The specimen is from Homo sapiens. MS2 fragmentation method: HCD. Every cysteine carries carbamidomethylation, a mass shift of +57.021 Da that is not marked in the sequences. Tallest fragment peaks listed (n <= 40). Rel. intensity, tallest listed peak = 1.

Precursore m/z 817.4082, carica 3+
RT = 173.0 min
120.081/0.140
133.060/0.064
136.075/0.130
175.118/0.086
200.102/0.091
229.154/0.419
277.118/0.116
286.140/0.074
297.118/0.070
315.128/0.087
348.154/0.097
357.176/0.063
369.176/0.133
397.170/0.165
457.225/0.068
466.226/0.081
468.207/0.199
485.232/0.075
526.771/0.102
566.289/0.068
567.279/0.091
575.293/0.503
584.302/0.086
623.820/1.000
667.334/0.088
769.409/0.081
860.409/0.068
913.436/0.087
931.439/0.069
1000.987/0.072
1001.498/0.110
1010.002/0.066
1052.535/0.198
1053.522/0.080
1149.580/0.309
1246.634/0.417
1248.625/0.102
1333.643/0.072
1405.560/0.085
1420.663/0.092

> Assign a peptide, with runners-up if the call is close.
QADVAVFEAVSSPPPADLCHALR
Probability: 0.99

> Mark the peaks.
120.081 (imm(F)), 175.118 (y1), 200.102 (b2), 277.118 (int FE), 286.140 (int ADV), 297.118 (b3-H2O), 315.128 (b3), 348.154 (int FEA), 357.176 (int ADVA), 369.176 (int SSPP), 397.170 (b4-NH3), 468.207 (b5-NH3), 485.232 (b5), 526.771 (y9++), 566.289 (b6-H2O), 567.279 (b6-NH3), 575.293 (y10++), 584.302 (b6), 623.820 (y11++), 667.334 (y12++), 769.409 (y6), 860.409 (b8), 913.436 (b9-H2O), 931.439 (b9), 1010.002 (y19-H2O++), 1052.535 (y9), 1149.580 (y10), 1246.634 (y11)